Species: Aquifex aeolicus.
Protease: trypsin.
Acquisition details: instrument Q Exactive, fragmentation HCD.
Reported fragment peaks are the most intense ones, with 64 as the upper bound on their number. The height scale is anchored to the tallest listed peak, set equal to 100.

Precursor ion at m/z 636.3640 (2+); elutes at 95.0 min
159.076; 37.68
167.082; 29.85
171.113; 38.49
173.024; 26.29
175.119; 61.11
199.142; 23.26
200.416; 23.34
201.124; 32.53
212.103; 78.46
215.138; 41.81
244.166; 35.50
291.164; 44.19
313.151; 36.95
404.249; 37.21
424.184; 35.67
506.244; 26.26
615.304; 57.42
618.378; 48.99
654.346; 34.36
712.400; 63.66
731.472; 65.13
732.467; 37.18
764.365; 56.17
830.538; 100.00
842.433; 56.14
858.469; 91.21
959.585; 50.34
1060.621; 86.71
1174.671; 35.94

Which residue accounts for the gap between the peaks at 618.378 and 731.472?
The match is leucine or isoleucine (L/I): gap 113.094, residue mass 113.084.

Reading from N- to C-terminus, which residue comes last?
Lysine, written K.

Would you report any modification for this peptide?
No.

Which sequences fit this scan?
PNTEVITLIGSK
Conf.: firm, 99%

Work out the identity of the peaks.
291.16 is y3, 404.25 is y4, 618.38 is y6, 731.47 is y7, 830.54 is y8, 959.59 is y9, 1060.62 is y10, 1174.67 is y11, 212.10 is b2, 313.15 is b3, 654.35 is b6, 424.18 is b4-H2O, 171.11 is internal-IG, 215.14 is internal-IT

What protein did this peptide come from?
LL-diaminopimelate aminotransferase (dapL, O66630), residues 92 to 103.

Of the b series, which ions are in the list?
b2, b3 and b6.

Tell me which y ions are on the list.
y3, y4, y6, y7, y8, y9, y10 and y11.

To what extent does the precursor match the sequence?
The expected m/z is 636.3639, making the error +0.1 ppm.